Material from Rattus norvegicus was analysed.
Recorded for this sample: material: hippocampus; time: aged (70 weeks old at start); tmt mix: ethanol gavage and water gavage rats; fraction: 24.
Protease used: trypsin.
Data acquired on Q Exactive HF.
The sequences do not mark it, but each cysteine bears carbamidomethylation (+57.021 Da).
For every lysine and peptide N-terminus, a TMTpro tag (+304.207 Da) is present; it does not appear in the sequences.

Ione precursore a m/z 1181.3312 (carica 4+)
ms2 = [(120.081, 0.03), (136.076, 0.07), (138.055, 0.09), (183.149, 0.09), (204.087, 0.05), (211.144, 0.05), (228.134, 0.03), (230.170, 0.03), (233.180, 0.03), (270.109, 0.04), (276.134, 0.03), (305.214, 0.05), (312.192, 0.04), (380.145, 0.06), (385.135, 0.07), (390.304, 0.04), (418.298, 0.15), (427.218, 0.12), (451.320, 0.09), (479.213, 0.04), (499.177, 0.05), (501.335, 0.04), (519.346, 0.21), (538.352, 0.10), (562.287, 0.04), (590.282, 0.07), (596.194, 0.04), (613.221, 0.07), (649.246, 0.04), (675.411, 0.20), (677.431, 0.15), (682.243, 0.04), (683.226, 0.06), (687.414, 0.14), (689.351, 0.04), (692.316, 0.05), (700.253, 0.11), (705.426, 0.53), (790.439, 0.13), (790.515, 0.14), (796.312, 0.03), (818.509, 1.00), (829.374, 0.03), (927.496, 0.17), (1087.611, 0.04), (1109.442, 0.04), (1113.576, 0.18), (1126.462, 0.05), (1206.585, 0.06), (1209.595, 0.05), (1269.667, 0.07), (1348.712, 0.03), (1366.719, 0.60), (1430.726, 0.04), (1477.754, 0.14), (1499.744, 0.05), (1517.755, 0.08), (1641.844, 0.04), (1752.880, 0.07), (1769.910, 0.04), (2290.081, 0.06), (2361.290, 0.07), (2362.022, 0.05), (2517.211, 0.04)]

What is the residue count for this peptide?
The peptide is 35 residues long.

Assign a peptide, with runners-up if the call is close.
{"LTWIPGDDNNSPITDYVVQFEEDQFQPGVWHDHSK": "very high"}

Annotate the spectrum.
imm F: 120.081
imm Y: 136.076
IP-CO internal: 183.149
IP internal: 211.144
VQ internal: 228.134
PGD internal: 270.109
QF internal: 276.134
intact tag: 305.214
PIT internal: 312.192
TDY internal: 380.145
PGDD internal: 385.135
a_1: 390.304
b_1: 418.298
PITD internal: 427.218
y_1: 451.320
TDYV internal: 479.213
PGDDN internal: 499.177
b_2-H2O: 501.335
b_2: 519.346
y_2: 538.352
PITDY internal: 590.282
PGDDNN internal: 613.221
y_3: 675.411
a_3: 677.431
b_3-H2O: 687.414
PITDYV internal: 689.351
PGVWHD internal: 692.316
b_3: 705.426
y_4: 790.439
a_4: 790.515
b_4: 818.509
y_5: 927.496
b_7: 1087.611
y_6: 1113.576
y_8: 1269.667
y_9-H2O: 1348.712
y_9: 1366.719
b_10: 1430.726
y_10-NH3: 1477.754
b_11-H2O: 1499.744
b_11: 1517.755
y_11: 1641.844
y_12-NH3: 1752.880
y_12: 1769.910
y_16: 2290.081
y_18: 2517.211

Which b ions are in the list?
b1, b2, b3, b4, b7, b10 and b11.

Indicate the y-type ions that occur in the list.
y1, y2, y3, y4, y5, y6, y8, y9, y11, y12, y16 and y18.

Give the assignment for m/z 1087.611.
You are looking at b_7 at m/z 1087.611, which corresponds to the first 7 residues (LTWIPGD), charge 1+.